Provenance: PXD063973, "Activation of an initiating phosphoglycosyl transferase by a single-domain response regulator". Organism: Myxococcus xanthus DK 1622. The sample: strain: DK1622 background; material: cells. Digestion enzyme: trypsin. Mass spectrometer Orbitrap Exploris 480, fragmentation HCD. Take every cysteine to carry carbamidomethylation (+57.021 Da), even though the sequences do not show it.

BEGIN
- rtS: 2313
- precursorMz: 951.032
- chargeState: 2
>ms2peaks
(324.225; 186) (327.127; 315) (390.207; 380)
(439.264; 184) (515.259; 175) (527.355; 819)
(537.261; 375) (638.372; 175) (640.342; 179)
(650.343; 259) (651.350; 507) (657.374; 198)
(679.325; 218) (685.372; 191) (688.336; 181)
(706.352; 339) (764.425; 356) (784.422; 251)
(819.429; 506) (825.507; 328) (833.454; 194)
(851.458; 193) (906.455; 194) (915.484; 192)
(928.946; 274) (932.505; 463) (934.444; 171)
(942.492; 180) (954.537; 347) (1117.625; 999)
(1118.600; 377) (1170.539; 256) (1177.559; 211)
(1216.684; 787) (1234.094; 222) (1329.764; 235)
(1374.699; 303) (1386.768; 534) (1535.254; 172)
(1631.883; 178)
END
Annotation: 527.355 = y5; 825.507 = y8 +GIQ; 954.537 = y9 +E; 1117.625 = y10 +Y; 1216.684 = y11 +V; 1329.764 = y12 +L; 1386.768 = y13 +G; 1631.883 = y16 +GGM; 515.259 = b6; 685.372 = b8 +GL; 784.422 = b9 +V; 1374.699 = b14; 638.372 = y6-NH3; 657.374 = a8; 324.225 = int. PLI
Call: IGVGGMGLVYEGIQPLIGK
P(correct): 90%
Could also be: none
Formula: C87H145N21O24S; Share of listed intensity explained: 45%; Cleavages seen: 8 of 18; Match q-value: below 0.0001; Protein match: non-specific serine/threonine protein kinase (pkn9, Q1DEA2); Organism: Myxococcus xanthus; Order not fixed by the main ion series: I1-V3, G4-M6, G12-Q14, P15-K19